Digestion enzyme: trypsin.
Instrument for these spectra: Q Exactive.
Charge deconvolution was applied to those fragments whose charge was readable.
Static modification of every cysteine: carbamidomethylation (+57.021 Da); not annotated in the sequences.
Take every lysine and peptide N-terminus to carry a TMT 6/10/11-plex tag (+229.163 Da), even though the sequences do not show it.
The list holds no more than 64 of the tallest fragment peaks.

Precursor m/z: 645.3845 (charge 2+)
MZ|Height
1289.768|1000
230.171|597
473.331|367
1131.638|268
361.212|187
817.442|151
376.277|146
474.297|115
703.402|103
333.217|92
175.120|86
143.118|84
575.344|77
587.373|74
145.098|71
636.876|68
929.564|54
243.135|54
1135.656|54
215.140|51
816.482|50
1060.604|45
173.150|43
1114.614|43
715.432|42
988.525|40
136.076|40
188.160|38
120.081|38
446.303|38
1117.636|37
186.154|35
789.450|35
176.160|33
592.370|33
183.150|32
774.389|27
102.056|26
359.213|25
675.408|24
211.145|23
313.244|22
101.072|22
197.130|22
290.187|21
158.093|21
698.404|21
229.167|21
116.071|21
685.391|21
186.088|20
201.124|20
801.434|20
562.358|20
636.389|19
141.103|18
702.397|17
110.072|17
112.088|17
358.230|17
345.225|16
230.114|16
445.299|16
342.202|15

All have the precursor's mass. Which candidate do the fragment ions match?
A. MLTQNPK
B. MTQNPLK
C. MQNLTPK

MLTQNPK (A). Per candidate, the matched b and y ions number 11 for A, 3 for B and 5 for C.

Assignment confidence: 0.99
Interpreted peaks: 101.07 is Imm-Q | 230.17 is tag ion | 333.22 is a1 | 361.21 is b1 | 376.28 is y1 | 446.30 is a2 | 473.33 is y2 | 474.30 is b2 | 575.34 is b3 | 587.37 is y3 | 636.39 is parent-H2O^2+ | 636.88 is parent-NH3^2+ | 675.41 is a4 | 685.39 is b4-H2O | 698.40 is y4-NH3 | 703.40 is b4 | 715.43 is y4 | 789.45 is a5 | 816.48 is y5 | 817.44 is b5 | 929.56 is y6 | 1289.77 is parent